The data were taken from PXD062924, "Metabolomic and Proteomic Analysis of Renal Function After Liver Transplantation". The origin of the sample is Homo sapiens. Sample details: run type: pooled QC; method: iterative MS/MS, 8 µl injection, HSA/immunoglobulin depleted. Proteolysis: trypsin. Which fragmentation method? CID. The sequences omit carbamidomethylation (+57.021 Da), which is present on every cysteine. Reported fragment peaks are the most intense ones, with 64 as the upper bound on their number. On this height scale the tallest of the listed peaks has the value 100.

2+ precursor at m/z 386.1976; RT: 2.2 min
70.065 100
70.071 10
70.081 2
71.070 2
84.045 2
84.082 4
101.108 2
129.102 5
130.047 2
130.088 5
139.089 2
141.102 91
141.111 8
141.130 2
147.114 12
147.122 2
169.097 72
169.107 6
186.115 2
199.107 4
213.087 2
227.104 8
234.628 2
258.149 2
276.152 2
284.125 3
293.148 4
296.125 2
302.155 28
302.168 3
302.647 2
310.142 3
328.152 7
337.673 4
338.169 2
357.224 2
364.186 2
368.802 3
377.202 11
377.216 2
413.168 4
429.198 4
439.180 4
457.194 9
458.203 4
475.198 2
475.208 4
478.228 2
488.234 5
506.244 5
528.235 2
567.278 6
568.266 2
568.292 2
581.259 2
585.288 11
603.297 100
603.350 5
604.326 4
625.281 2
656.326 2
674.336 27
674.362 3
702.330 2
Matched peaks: 147.114 (y1 +K) | 276.152 (y2 +E) | 377.202 (y3 +T) | 506.244 (y4 +E) | 603.297 (y5 +P) | 302.155 (y5^2) | 674.336 (y6 +A) | 337.673 (y6^2) | 169.097 (b2 +PA) | 625.281 (b6) | 129.102 (y1-18) | 130.088 (y1-17) | 258.149 (y2-18) | 488.234 (y4-18) | 585.288 (y5-18) | 293.148 (y5-18^2) | 656.326 (y6-18) | 478.228 (b5-18) | 141.102 (a2) | 199.107 (int PE-28) | 227.104 (int PE) | 310.142 (int PET-18) | 328.152 (int PET) | 457.194 (int PETE) | 70.065 (immonium P) | 84.045 (immonium E-18) | 84.082 (immonium K-17) | 101.108 (immonium K) | 71.070 (immonium P iso1)
Candidate: PAPETEK
Certainty: almost certain
Modifications: none
Formula: C33H54N8O13
Monoisotopic mass: 770.3810 Da
Bond coverage: 6 of 6
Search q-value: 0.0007
Taxon: Homo sapiens